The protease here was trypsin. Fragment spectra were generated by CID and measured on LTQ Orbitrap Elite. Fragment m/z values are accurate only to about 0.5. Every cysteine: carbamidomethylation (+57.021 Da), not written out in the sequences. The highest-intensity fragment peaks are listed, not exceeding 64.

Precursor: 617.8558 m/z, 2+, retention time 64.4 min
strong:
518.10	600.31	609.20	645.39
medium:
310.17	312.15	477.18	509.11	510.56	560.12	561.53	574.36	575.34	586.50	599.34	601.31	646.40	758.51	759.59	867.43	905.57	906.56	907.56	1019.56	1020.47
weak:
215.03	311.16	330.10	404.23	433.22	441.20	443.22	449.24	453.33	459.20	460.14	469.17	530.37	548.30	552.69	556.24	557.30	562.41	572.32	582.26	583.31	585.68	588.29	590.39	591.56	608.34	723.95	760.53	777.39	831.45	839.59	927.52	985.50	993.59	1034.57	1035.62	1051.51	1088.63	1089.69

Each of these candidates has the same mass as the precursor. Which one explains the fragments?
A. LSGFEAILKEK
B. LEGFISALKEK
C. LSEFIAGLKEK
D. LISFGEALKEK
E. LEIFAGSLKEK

Answer: C
Matched b and y ion counts: 6 for A, 6 for B, 14 for C, 6 for D and 5 for E.

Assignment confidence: confident, 99%
Matched peaks: y3 at 404.23 | y5 at 574.36 | y6 at 645.39 | y7 at 758.51 | y8 at 905.57 | y8^2 at 453.33 | y9 at 1034.57 | y9^2 at 518.10 | y10^2 at 561.53 | b3 at 330.10 | b4 at 477.18 | b5 at 590.39 | b8 at 831.45 | b10 at 1088.63 | y5-H2O at 556.24 | y5-NH3 at 557.30 | b3-H2O at 312.15 | b4-H2O at 459.20 | b5-H2O at 572.32 | a4 at 449.24 | precursor-H2O^2 at 609.20 | y5 isotope at 575.34 | y6 isotope at 646.40 | y9 isotope at 1035.62 | b10 isotope at 1089.69